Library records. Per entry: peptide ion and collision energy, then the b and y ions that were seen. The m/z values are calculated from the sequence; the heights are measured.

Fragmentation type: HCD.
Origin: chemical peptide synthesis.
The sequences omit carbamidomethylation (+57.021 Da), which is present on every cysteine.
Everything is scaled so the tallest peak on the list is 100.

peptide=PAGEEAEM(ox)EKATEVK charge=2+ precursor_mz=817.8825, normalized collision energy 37
147.113 / 62 <y_1>
169.097 / 100 <b_2>
226.119 / 71 <b_3>
246.181 / 72 <y_2>
355.161 / 71 <b_4>
375.224 / 7 <y_3>
476.271 / 36 <y_4>
484.204 / 54 <b_5>
547.309 / 41 <y_5>
555.241 / 33 <b_6>
675.404 / 38 <y_6>
684.284 / 25 <b_7>
695.296 / 8 <b_13²⁺>
733.838 / 21 <y_13²⁺>
769.356 / 17 <y_14²⁺>
804.446 / 25 <y_7>
951.482 / 20 <y_8>
960.362 / 21 <b_9>
1080.524 / 12 <y_9>
1151.561 / 18 <y_10>

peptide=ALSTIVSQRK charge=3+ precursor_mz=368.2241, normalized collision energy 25
147.113 / 1 <y_1>
185.128 / 16 <b_2>
259.656 / 1 <y_4²⁺>
303.214 / 1 <y_2>
309.190 / 6 <y_5²⁺>
365.732 / 21 <y_6²⁺>
416.256 / 13 <y_7²⁺>
431.272 / 4 <y_3>
459.772 / 100 <y_8²⁺>
516.314 / 13 <y_9²⁺>
518.305 / 40 <y_4>
617.373 / 46 <y_5>
730.457 / 16 <y_6>
831.505 / 2 <y_7>

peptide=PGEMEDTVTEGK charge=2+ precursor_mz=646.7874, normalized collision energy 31
147.113 / 14 <y_1>
155.081 / 54 <b_2>
204.134 / 62 <y_2>
284.124 / 91 <b_3>
333.177 / 25 <y_3>
415.165 / 25 <b_4>
434.225 / 61 <y_4>
533.293 / 15 <y_5>
544.207 / 20 <b_5>
634.341 / 33 <y_6>
659.234 / 25 <b_6>
749.368 / 44 <y_7>
760.282 / 12 <b_7>
859.350 / 10 <b_8>
878.410 / 62 <y_8>
960.398 / 4 <b_9>
1009.451 / 60 <y_9>
1089.440 / 6 <b_10>
1138.493 / 31 <y_10>
1195.515 / 100 <y_11>

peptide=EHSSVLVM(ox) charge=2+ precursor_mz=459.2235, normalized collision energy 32
166.053 / 100 <y_1>
265.122 / 26 <y_2>
267.109 / 19 <b_2>
354.141 / 7 <b_3>
441.173 / 8 <b_4>
540.241 / 21 <b_5>
653.325 / 25 <b_6>
752.394 / 5 <b_7>

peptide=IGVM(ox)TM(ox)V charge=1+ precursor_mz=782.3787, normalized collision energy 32
171.113 / 12 <b_2>
265.122 / 60 <y_2>
270.181 / 92 <b_3>
366.169 / 74 <y_3>
417.217 / 100 <b_4>
513.205 / 40 <y_4>
518.264 / 19 <b_5>
612.273 / 7 <y_5>
665.300 / 13 <b_6>
669.295 / 5 <y_6>

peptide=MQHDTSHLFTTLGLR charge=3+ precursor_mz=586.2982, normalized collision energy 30
175.119 / 12 <y_1>
260.106 / 18 <b_2>
345.224 / 11 <y_3>
397.165 / 11 <b_3>
419.169 / 58 <b_7²⁺>
458.309 / 12 <y_4>
475.711 / 43 <b_8²⁺>
512.192 / 1 <b_4>
529.311 / 8 <y_9²⁺>
549.245 / 8 <b_9²⁺>
559.356 / 24 <y_5>
572.827 / 2 <y_10²⁺>
599.769 / 2 <b_10²⁺>
623.351 / 7 <y_11²⁺>
650.293 / 1 <b_11²⁺>
660.404 / 70 <y_6>
680.865 / 25 <y_12²⁺>
700.272 / 7 <b_6>
749.394 / 89 <y_13²⁺>
807.472 / 100 <y_7>
813.423 / 6 <y_14²⁺>
837.331 / 17 <b_7>
920.556 / 28 <y_8>
950.415 / 4 <b_8>
1057.615 / 5 <y_9>
1144.647 / 1 <y_10>
1245.695 / 6 <y_11>
1360.722 / 1 <y_12>

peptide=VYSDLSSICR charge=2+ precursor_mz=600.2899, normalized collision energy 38
175.119 / 15 <y_1>
263.139 / 20 <b_2>
335.150 / 8 <y_2>
350.171 / 2 <b_3>
448.234 / 5 <y_3>
465.198 / 2 <b_4>
535.266 / 19 <y_4>
622.298 / 53 <y_5>
735.382 / 56 <y_6>
850.409 / 23 <y_7>
937.441 / 100 <y_8>
1100.504 / 16 <y_9>

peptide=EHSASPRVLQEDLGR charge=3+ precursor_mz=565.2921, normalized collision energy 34
175.119 / 5 <y_1>
232.140 / 1 <y_2>
267.109 / 20 <b_2>
345.224 / 23 <y_3>
354.141 / 2 <b_3>
460.251 / 3 <y_4>
543.307 / 1 <y_9²⁺>
553.291 / 15 <b_10²⁺>
589.294 / 3 <y_5>
591.833 / 13 <y_10²⁺>
635.349 / 14 <y_11²⁺>
670.868 / 25 <y_12²⁺>
714.384 / 100 <y_13²⁺>
717.353 / 4 <y_6>
830.437 / 3 <y_7>
929.505 / 2 <y_8>

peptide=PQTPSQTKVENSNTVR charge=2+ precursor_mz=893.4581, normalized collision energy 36
175.119 / 18 <y_1>
226.119 / 100 <b_2>
327.166 / 46 <b_3>
375.235 / 4 <y_3>
576.310 / 4 <y_5>
681.852 / 12 <y_12²⁺>
690.353 / 26 <y_6>
730.379 / 43 <y_13²⁺>
780.902 / 27 <y_14²⁺>
819.396 / 55 <y_7>
918.464 / 58 <y_8>
1046.559 / 37 <y_9>
1147.607 / 37 <y_10>
1362.697 / 13 <y_12>
1459.750 / 56 <y_13>
1560.798 / 11 <y_14>

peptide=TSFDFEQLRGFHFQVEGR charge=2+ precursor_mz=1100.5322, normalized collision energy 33
175.119 / 20 <y_1>
232.140 / 40 <y_2>
361.183 / 5 <y_3>
451.182 / 5 <b_4>
460.251 / 5 <y_4>
588.310 / 10 <y_5>
733.347 / 5 <b_12²⁺>
735.378 / 10 <y_6>
737.389 / 25 <y_12²⁺>
870.910 / 10 <b_14²⁺>
872.437 / 10 <y_7>
875.445 / 100 <y_14²⁺>
984.966 / 5 <b_16²⁺>
1019.506 / 5 <y_8>
1076.527 / 25 <y_9>
1328.627 / 10 <b_11>

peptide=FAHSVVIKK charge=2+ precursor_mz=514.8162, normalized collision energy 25
147.113 / 20 <y_1>
219.113 / 6 <b_2>
275.208 / 8 <y_2>
356.172 / 16 <b_3>
388.292 / 4 <y_3>
405.763 / 100 <y_7²⁺>
441.282 / 15 <y_8²⁺>
443.204 / 3 <b_4>
487.360 / 5 <y_4>
542.272 / 5 <b_5>
586.429 / 5 <y_5>
641.341 / 14 <b_6>
673.461 / 22 <y_6>
754.425 / 18 <b_7>
810.520 / 10 <y_7>
882.520 / 8 <b_8>

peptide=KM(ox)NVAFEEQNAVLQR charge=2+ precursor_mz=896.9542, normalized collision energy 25
175.119 / 20 <y_1>
276.138 / 13 <b_2>
303.178 / 13 <y_2>
416.262 / 27 <y_3>
489.249 / 20 <b_4>
515.330 / 7 <y_4>
560.286 / 20 <b_5>
586.367 / 7 <y_5>
700.410 / 13 <y_6>
707.354 / 13 <b_6>
828.469 / 20 <y_7>
832.907 / 13 <y_14²⁺>
836.397 / 13 <b_7>
957.511 / 33 <y_8>
1086.554 / 47 <y_9>
1233.622 / 67 <y_10>
1304.659 / 100 <y_11>
1377.647 / 7 <b_12>
1403.728 / 13 <y_12>
1517.771 / 33 <y_13>